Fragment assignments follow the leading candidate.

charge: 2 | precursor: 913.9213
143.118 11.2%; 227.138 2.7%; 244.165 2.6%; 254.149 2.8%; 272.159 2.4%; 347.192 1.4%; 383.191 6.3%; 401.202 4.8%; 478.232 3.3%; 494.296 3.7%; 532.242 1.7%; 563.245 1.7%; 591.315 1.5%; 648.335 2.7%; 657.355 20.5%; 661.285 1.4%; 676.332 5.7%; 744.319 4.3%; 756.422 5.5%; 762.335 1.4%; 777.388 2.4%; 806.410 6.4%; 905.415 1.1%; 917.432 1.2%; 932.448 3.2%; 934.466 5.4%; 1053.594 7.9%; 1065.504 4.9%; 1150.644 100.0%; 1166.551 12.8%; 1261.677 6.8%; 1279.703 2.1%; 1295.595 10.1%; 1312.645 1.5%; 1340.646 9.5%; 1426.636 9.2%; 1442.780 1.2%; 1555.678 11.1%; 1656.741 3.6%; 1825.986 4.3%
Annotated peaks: [(347.192, "y3"), (478.232, "y4"), (591.315, "y5"), (806.410, "y7"), (934.466, "y8"), (1065.504, "y9"), (1166.551, "y10"), (1295.595, "y11"), (1426.636, "y12"), (1555.678, "y13"), (272.159, "b2"), (401.202, "b3"), (532.242, "b4"), (661.285, "b5"), (762.335, "b6"), (917.432, "y8-17"), (254.149, "b2-18"), (383.191, "b3-18"), (744.319, "b6-18"), (143.118, "a1"), (244.165, "a2")]
Top candidate: [Carbamidomethyl]-LTEMETMQSQLMAEK
Reliability: 70%
Precursor neutral mass: 1825.828 Da

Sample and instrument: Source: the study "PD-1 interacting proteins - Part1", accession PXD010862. The sample under study is from Mus musculus. Conditions of this sample: material: CD4+ effector T cells; extract: Strep-Tactin affinity purification of PD-1 complexes. The protein sample was treated with trypsin for digestion. Measurements were performed with Orbitrap Fusion Lumos as the instrument. The peak lists were processed by MaxQuant, which moves fragments of known charge to their 1+ m/z.